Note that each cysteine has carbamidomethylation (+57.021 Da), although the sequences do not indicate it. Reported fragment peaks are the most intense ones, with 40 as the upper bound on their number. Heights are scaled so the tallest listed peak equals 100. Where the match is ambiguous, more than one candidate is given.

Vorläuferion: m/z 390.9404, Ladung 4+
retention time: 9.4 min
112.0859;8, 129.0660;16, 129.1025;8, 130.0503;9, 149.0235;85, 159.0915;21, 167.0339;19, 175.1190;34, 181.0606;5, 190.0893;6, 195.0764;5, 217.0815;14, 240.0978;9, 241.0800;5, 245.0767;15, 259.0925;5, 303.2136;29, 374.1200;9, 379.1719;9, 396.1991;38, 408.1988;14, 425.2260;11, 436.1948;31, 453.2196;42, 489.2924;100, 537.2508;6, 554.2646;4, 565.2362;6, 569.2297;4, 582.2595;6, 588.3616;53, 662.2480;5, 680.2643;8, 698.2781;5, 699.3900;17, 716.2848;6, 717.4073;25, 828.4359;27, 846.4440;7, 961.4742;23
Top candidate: EQRGEDEEVWKR (0.99)
Molecular formula: C65H101N21O24 | Monoisotopic mass: 1559.7328 Da | Share of listed intensity explained: 67% | Cleavages seen: 7 of 11 | Protein: Glutathione S-transferase (SMACR_01241, A0A8S8ZHI3) | Protein positions: 280-291 | Protein's organism: Sordaria macrospora | Stretches of unproven order: E1-E5
Peak annotations:
m/z 489.2924: y3
m/z 588.3616: y4
m/z 453.2196: b4-H2O
m/z 396.1991: b3-H2O
m/z 175.1190: y1
m/z 303.2136: y2
m/z 828.4359: y6-H2O
m/z 717.4073: y5
m/z 961.4742: y7
m/z 159.0915: immonium W
m/z 699.3900: y5-H2O
m/z 245.0767: internal ED
m/z 217.0815: internal ED-CO
m/z 240.0978: b2-H2O
m/z 374.1200: internal EDE
m/z 112.0859: immonium R-NH3
m/z 846.4440: y6
m/z 582.2595: b5-H2O
m/z 537.2508: y8-NH3++
m/z 241.0800: b2-NH3
m/z 698.2781: b6-NH3
m/z 259.0925: internal EE

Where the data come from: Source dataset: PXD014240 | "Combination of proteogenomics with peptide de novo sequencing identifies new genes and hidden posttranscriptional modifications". The biological material was derived from Sordaria macrospora. Conditions of this sample: strain: R19027 (wild type); genotype: wild type; genome: PRJNA391581; material: mycelium; time: 7 days; medium: BMM liquid medium; method: trypsin digestion, pH 8. Proteolysis: trypsin.